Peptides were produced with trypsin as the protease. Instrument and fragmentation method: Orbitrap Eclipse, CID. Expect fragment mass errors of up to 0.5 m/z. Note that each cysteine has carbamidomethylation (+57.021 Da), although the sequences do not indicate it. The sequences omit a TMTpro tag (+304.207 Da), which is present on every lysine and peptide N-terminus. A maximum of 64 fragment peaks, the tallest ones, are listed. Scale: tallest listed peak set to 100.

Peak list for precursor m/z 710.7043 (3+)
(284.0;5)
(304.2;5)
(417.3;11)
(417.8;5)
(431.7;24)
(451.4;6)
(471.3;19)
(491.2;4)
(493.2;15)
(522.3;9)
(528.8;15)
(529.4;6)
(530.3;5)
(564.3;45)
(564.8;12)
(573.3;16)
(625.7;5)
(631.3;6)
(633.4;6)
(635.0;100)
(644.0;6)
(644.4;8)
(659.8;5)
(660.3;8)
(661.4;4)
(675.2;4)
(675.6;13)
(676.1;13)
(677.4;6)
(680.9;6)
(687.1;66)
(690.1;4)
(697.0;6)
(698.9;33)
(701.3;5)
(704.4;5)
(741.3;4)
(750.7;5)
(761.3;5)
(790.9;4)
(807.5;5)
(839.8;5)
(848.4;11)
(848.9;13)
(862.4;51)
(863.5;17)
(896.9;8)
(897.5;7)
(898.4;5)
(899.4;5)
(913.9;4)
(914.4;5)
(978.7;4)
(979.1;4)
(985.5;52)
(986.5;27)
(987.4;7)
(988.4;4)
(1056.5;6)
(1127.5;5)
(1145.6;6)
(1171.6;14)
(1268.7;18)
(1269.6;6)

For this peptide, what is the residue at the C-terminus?
R = arginine.

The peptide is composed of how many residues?
Peptide length = 18 residues.

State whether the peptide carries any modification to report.
No.

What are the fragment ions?
y2 +ER at 304.2 | y3 +I at 417.3 | y5 +TI at 631.3 | y9 at 985.5 | y9(2+) at 493.2 | y10(2+) +A at 528.8 | y11 +D at 1171.6 | y12 +P at 1268.7 | y12(2+) at 635.0 | b3 +AEQ at 633.4 | b4 +A at 704.4 | b5 +G at 761.3 | b6 +T at 862.4 | b6(2+) at 431.7 | b9 +PDA at 1145.6 | b9(2+) at 573.3 | b9-18(2+) at 564.3 | b15-18(2+) at 848.4 | b6 iso1 at 863.5 | y9 iso1 at 986.5 | y12 iso1 at 1269.6

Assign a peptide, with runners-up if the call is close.
AEQAGTPDAPDAATIIER (almost certain)

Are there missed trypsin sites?
Zero missed sites.

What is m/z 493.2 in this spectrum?
m/z 493.2, ion y9(2+), the last 9 residues (PDAATIIER), charge 2+.

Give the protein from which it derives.
YbjN domain-containing protein (KY5_3748c, A0A291QB84), residues 2 to 19.

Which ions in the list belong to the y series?
y2, y3, y5, y9, y10, y11 and y12.